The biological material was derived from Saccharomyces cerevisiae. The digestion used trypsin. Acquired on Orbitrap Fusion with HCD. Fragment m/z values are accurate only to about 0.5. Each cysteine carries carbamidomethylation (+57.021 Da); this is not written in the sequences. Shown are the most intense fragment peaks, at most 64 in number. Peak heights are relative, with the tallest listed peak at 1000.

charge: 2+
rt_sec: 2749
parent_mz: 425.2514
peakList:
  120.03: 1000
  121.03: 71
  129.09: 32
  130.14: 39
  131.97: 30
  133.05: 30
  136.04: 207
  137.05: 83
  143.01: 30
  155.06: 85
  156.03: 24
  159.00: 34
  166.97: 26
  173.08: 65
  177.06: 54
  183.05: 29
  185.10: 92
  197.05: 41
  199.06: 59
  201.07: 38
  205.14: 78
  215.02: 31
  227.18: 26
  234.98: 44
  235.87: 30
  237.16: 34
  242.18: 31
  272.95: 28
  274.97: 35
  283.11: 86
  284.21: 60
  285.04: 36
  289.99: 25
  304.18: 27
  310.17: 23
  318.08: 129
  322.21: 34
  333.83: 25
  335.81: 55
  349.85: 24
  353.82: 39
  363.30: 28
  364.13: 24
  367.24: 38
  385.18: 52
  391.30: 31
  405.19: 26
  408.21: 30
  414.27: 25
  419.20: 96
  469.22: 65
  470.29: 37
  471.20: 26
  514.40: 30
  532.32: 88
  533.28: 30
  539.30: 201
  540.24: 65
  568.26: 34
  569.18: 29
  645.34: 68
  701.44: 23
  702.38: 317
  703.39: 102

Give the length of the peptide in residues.
Length: 7 residues.

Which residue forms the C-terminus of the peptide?
It is lysine (K).

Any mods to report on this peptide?
Yes: a heavy SILAC label on K7.

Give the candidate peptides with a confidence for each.
FGLLTYK[Label:13C(6)15N(2)] [99%]

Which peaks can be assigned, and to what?
136.04 [immonium Y] | 155.06 [y1] | 177.06 [a2] | 205.14 [b2] | 318.08 [y2 or b3] | 419.20 [y3] | 532.32 [y4 or b5] | 645.34 [y5] | 702.38 [y6] | 703.39 [y6 isotope]

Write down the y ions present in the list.
y1, y3, y5 and y6.

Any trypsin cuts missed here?
None.

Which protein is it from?
Dipeptidyl aminopeptidase B (DAP2, P18962), residues 496 to 502.